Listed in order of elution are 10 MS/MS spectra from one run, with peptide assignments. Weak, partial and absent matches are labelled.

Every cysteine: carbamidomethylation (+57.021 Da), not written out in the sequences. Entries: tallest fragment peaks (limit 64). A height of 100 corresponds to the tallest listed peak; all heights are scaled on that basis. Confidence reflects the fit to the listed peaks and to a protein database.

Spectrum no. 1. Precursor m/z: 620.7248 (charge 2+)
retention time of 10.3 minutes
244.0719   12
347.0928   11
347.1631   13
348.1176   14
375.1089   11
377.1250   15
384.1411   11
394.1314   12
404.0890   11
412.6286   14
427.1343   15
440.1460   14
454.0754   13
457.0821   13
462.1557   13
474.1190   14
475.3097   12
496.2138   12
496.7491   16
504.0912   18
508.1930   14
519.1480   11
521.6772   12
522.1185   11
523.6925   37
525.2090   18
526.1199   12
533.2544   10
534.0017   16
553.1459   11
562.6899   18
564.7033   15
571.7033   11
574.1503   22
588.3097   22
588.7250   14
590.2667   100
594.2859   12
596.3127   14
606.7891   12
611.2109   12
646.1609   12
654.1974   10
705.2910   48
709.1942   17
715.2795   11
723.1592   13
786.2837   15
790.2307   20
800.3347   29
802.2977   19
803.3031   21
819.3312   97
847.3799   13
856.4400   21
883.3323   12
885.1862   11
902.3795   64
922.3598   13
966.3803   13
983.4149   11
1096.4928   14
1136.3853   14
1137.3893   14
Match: NCM(+15.99)NDGWDGR
Estimated confidence: 99%
Formula: C47H69N17O19S2; Calculated mass: 1239.4397 Da; Intensity explained: 27%; Neutral mass: 1239.435 Da
Annotated peaks:
m/z 347.1631: y_3
m/z 533.2544: y_4
m/z 588.7250: precursor-CH4SO²⁺
m/z 590.2667: y_5
m/z 705.2910: y_6
m/z 802.2977: y_7-NH3
m/z 819.3312: y_7
m/z 966.3803: y_8

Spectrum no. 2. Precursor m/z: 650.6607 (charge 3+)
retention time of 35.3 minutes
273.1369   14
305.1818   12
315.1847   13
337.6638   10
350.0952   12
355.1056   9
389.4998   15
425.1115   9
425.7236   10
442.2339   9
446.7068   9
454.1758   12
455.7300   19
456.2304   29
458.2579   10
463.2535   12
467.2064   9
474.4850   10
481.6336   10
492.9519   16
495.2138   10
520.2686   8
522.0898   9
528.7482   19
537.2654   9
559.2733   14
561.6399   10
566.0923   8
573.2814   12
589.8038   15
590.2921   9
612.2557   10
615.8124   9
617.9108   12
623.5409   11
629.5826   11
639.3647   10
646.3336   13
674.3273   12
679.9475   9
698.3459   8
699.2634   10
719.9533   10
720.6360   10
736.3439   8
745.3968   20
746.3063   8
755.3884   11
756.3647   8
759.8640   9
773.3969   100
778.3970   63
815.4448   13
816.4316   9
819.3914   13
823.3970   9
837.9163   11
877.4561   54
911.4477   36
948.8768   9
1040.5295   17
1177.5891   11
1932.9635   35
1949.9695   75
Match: KGQTCVVHYVGSLTDGTK
Estimated confidence: 90%
Formula: C83H136N24O28S; Calculated mass: 1948.9677 Da; Intensity explained: 49%; Neutral mass: 1948.960 Da
Annotated peaks:
m/z 305.1818: y_3
m/z 337.6638: b_6²⁺
m/z 455.7300: b_8²⁺
m/z 528.7482: b_9-NH3²⁺
m/z 537.2654: b_9²⁺
m/z 646.3336: a_6
m/z 674.3273: b_6
m/z 745.3968: a_7
m/z 755.3884: b_7-H2O
m/z 756.3647: b_7-NH3
m/z 759.8640: y_14-NH3²⁺
m/z 773.3969: b_7
m/z 778.3970: y_8
m/z 823.3970: b_15²⁺
m/z 877.4561: y_9
m/z 911.4477: y_17²⁺
m/z 1040.5295: y_10
m/z 1177.5891: y_11
m/z 1949.9695: precursor

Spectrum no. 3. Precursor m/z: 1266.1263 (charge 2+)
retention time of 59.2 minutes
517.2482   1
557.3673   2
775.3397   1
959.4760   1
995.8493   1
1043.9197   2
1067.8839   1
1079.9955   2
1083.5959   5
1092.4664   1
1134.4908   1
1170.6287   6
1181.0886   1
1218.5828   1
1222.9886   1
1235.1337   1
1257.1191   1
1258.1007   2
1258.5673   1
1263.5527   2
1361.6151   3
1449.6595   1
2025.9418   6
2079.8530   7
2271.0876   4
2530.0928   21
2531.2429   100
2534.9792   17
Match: AVSQMVEQM(+15.99)NQVSPQATEVTLPK
Estimated confidence: 80%
Runners-up: AVSQM(+15.99)VEQMNQVSPQATEVTLPK (prob. 10%)
Too few site-determining ions to place the modification firmly.
Neutral mass: 2530.238 Da
Annotated peaks (first sequence):
m/z 517.2482: b_5
m/z 557.3673: y_5
m/z 1083.5959: y_10
m/z 1134.4908: b_10
m/z 1170.6287: y_11
m/z 1181.0886: y_21²⁺
m/z 1257.1191: precursor-H2O²⁺
m/z 1361.6151: b_12
m/z 2271.0876: b_21-NH3
m/z 2531.2429: precursor

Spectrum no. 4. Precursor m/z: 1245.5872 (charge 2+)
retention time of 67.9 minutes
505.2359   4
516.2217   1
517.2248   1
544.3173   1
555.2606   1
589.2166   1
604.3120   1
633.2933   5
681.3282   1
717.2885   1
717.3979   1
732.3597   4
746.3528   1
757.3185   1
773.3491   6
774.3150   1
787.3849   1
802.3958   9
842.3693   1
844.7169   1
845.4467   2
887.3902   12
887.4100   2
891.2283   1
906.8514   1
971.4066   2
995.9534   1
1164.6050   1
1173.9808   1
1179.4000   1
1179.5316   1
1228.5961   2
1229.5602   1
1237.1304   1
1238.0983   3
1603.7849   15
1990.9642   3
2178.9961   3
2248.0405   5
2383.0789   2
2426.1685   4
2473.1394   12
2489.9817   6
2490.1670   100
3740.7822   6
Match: EIEGACINPPVM(+15.99)NGFIVQSNER
Estimated confidence: 90%
Formula: C105H168N30O36S2; Calculated mass: 2489.1679 Da; Intensity explained: 69%; Neutral mass: 2489.160 Da
Annotated peaks:
m/z 505.2359: y_4
m/z 555.2606: int. PPVM(+15.99)N
m/z 633.2933: y_5
m/z 732.3597: y_6
m/z 773.3491: b_7
m/z 802.3958: y_14²⁺
m/z 845.4467: y_7
m/z 887.3902: b_8
m/z 1603.7849: y_14
m/z 2248.0405: y_20
m/z 2490.1670: precursor

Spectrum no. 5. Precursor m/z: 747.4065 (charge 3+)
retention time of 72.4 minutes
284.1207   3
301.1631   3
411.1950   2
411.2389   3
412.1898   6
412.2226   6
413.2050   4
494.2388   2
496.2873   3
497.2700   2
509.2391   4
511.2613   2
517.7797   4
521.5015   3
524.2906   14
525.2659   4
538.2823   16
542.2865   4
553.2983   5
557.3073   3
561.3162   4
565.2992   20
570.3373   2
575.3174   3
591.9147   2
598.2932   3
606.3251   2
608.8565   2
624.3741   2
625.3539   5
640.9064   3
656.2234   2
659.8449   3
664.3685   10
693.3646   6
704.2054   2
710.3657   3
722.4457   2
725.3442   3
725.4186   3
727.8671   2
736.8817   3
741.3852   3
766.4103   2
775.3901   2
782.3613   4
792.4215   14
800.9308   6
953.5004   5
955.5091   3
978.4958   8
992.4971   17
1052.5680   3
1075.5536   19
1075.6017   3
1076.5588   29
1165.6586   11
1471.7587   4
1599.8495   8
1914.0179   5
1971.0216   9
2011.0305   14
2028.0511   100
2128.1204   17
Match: IVGGNTVKPGEIPWQVSLMSK
Estimated confidence: 99%
Formula: C101H166N26O29S; Calculated mass: 2239.2035 Da; Intensity explained: 57%; Neutral mass: 2239.198 Da
Annotated peaks:
m/z 284.1207: int. PGE
m/z 511.2613: int. PWQV
m/z 517.7797: b_11-H2O²⁺
m/z 525.2659: b_6-NH3
m/z 538.2823: y_9²⁺
m/z 542.2865: b_6
m/z 565.2992: y_5
m/z 598.2932: int. PWQVS
m/z 664.3685: y_6
m/z 727.8671: y_13-NH3²⁺
m/z 775.3901: y_7-NH3
m/z 792.4215: y_7
m/z 978.4958: y_8
m/z 1052.5680: b_11
m/z 1075.5536: y_9
m/z 1165.6586: b_12
m/z 1471.7587: y_13
m/z 1599.8495: y_14
m/z 1914.0179: y_17
m/z 1971.0216: y_18
m/z 2011.0305: y_19-NH3
m/z 2028.0511: y_19

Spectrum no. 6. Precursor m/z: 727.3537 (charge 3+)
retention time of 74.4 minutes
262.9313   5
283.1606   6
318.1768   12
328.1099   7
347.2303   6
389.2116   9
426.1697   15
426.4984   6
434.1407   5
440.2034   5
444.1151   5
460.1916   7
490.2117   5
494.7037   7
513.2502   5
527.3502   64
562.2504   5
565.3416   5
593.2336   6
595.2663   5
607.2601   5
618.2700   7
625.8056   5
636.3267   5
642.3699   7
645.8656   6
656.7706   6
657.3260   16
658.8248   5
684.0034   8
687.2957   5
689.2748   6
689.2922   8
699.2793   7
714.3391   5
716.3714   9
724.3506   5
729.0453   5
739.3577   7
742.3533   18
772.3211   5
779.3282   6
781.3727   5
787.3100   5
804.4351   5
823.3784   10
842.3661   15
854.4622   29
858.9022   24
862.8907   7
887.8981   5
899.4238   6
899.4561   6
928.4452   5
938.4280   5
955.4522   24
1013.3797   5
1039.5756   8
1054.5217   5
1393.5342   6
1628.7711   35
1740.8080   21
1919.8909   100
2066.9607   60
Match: IFGFSWENCGKPDDPAVLK
Estimated confidence: 99%
Formula: C100H146N24O29S; Calculated mass: 2179.0408 Da; Intensity explained: 46%; Neutral mass: 2179.039 Da
Annotated peaks:
m/z 318.1768: b_3
m/z 527.3502: y_5
m/z 595.2663: int. PDDPAV
m/z 642.3699: y_6
m/z 657.3260: y_12²⁺
m/z 854.4622: y_8
m/z 1039.5756: y_10
m/z 1628.7711: y_14
m/z 1919.8909: y_17
m/z 2066.9607: y_18

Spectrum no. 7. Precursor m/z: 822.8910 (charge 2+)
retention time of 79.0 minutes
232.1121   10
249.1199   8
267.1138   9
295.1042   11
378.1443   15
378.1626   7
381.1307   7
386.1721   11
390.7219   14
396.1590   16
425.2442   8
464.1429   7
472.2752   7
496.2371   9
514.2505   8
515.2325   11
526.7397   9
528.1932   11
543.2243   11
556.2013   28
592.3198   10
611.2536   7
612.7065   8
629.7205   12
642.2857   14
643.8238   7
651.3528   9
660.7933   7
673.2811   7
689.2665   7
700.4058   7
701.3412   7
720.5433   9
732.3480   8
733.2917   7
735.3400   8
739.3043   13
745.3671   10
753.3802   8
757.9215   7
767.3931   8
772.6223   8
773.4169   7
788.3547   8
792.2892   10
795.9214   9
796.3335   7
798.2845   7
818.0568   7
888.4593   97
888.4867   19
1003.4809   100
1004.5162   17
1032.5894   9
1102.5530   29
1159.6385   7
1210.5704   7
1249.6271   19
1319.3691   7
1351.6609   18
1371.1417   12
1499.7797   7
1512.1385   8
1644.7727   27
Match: M(+15.99)FTFVDPTSMSPLR
Estimated confidence: 90%
Formula: C73H113N17O22S2; Calculated mass: 1643.7688 Da; Intensity explained: 43%; Neutral mass: 1643.767 Da
Annotated peaks:
m/z 267.1138: a_2
m/z 378.1443: b_3-H2O
m/z 396.1590: b_3
m/z 515.2325: a_4
m/z 543.2243: b_4
m/z 642.2857: b_5
m/z 739.3043: b_6-H2O
m/z 888.4593: y_8
m/z 1003.4809: y_9
m/z 1102.5530: y_10
m/z 1249.6271: y_11
m/z 1644.7727: precursor

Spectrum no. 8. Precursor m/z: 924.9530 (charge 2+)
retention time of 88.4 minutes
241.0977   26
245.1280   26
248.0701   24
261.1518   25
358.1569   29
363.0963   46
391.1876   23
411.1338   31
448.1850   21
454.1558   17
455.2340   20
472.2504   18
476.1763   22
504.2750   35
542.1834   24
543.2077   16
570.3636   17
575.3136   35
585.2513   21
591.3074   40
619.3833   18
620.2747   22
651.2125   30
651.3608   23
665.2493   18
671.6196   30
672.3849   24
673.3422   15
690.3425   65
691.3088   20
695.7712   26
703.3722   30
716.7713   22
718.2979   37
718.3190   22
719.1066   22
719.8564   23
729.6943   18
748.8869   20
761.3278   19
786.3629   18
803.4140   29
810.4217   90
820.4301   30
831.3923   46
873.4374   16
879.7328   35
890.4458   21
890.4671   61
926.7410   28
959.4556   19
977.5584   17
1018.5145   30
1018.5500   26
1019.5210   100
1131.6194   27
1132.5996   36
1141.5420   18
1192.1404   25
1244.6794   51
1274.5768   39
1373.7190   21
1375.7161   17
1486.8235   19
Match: SCDIELLQSLDALTDR
Estimated confidence: 99%
Formula: C76H129N21O30S; Calculated mass: 1847.8935 Da; Intensity explained: 37%; Neutral mass: 1847.891 Da
Annotated peaks:
m/z 248.0701: b_2
m/z 363.0963: b_3
m/z 391.1876: y_3
m/z 448.1850: a_4
m/z 476.1763: b_4
m/z 504.2750: y_4
m/z 575.3136: y_5
m/z 690.3425: y_6
m/z 718.2979: b_6
m/z 803.4140: y_7
m/z 831.3923: b_7
m/z 873.4374: y_8-NH3
m/z 890.4671: y_8
m/z 959.4556: b_8
m/z 1018.5145: y_9
m/z 1131.6194: y_10
m/z 1141.5420: b_10-H2O
m/z 1244.6794: y_11
m/z 1274.5768: b_11
m/z 1373.7190: y_12
m/z 1486.8235: y_13

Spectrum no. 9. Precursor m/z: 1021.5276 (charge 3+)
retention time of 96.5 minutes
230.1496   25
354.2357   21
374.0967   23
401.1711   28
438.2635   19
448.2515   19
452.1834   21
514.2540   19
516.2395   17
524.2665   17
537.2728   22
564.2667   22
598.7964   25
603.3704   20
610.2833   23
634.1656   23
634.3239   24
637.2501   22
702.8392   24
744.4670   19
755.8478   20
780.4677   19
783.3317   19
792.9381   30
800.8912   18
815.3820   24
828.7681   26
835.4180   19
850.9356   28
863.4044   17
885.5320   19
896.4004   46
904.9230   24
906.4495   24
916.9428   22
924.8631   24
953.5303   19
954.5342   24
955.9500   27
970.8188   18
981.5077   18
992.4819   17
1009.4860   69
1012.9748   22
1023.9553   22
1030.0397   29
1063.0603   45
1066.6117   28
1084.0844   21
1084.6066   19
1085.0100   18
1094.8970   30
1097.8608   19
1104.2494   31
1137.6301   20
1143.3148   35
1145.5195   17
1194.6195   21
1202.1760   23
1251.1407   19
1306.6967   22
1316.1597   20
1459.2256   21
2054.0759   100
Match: ASEYIFNALPAQSSPYSVAISSYALALTK
Estimated confidence: 90%
Formula: C141H216N32O44; Calculated mass: 3061.5648 Da; Intensity explained: 26%; Neutral mass: 3061.561 Da
Annotated peaks:
m/z 230.1496: y_2-H2O
m/z 564.2667: b_5
m/z 896.4004: b_8
m/z 953.5303: y_9
m/z 954.5342: y_9 iso1
m/z 981.5077: a_9
m/z 992.4819: b_9-NH3
m/z 1009.4860: b_9
m/z 1066.6117: y_10
m/z 1084.0844: y_21²⁺
m/z 1306.6967: y_25²⁺
m/z 2054.0759: y_20

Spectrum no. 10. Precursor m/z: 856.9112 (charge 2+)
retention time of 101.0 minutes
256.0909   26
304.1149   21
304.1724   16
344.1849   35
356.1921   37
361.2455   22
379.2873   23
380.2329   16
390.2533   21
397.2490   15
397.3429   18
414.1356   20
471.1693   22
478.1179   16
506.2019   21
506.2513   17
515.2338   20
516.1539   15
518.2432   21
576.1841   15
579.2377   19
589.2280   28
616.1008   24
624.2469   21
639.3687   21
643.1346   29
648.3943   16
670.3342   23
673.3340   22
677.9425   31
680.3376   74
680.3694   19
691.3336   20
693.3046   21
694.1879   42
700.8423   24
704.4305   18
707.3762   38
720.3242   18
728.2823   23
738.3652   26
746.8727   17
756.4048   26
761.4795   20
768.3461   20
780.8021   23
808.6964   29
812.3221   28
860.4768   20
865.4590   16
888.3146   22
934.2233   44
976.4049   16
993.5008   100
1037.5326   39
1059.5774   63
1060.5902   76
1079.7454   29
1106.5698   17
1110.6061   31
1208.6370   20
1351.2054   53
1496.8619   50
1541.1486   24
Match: MASSETIEAIWAEFK
Estimated confidence: 60%
Neutral mass: 1711.808 Da
Annotated peaks:
m/z 589.2280: b_6-H2O
m/z 680.3376: y_5
m/z 720.3242: b_7
m/z 746.8727: y_13-H2O²⁺
m/z 993.5008: y_8
m/z 1106.5698: y_9

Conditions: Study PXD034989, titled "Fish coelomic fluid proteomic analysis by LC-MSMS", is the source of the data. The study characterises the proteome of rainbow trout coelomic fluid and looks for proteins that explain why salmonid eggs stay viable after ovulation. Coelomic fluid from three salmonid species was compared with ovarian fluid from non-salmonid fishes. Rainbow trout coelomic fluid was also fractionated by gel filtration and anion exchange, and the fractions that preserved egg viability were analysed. The peptides come from proteins digested with trypsin. The mass spectrometer was timsTOF Pro.